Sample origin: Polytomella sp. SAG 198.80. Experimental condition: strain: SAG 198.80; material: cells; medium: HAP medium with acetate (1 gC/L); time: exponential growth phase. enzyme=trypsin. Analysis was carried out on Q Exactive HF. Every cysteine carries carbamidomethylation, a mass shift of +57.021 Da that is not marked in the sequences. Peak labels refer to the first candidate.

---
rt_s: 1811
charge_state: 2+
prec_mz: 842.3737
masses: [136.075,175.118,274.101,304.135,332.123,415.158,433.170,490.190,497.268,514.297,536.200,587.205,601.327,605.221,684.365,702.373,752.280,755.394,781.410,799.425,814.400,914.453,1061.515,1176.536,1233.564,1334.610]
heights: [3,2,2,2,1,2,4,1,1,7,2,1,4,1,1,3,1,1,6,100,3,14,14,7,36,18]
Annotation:
mz,ion
175.12,y(1)
514.30,y(4)
601.33,y(5)
702.37,y(6)
799.43,y(7)
914.45,y(8)
1061.52,y(9)
1176.54,y(10)
1233.56,y(11)
1334.61,y(12)
497.27,y(4)-NH3
684.37,y(6)-H2O
781.41,y(7)-H2O
332.12,b(3)-H2O
433.17,b(4)-H2O
490.19,b(5)-H2O
605.22,b(6)-H2O
752.28,b(7)-H2O
274.10,int(TGD)
136.08,immonium Y
Likeliest peptide: EGYTGDFDPTSPLER (prob. 99%)
Modified residues: none
Molecular formula: C73H106N18O28
Theoretical neutral mass: 1682.7424 Da
Cleavages seen: 10 of 14
Source protein: Large ribosomal subunit protein mL45 (PPAR00522_LOCUS14007, A0A7S0YJB0)
Neutral mass: 1682.733 Da
Order not shown by the fragments: E1-Y3, P12-E14